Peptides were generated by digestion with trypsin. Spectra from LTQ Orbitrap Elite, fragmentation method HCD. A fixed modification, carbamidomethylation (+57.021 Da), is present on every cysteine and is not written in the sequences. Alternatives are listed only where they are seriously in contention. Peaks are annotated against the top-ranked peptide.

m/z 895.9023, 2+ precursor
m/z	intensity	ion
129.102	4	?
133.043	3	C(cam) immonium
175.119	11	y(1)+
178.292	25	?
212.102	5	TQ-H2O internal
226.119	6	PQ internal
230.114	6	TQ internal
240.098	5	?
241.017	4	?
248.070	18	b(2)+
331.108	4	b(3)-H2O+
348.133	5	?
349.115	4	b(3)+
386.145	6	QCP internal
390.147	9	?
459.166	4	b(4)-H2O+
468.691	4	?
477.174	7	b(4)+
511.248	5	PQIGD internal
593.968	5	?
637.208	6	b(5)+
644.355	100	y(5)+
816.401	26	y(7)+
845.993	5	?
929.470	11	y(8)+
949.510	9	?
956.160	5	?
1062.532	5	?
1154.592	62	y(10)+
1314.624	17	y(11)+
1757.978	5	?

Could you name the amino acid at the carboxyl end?
Arginine, R.

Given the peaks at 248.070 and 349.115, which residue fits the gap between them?
The observed gap, 101.045, agrees with the residue mass of threonine (T), 101.048.

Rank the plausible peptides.
SCTQCPQIGDPCIVR
Confidence in the match: 99%

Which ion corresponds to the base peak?
m/z 644.355 is assigned as y(5)+, that is, the last 5 residues (PCIVR), charge 1+.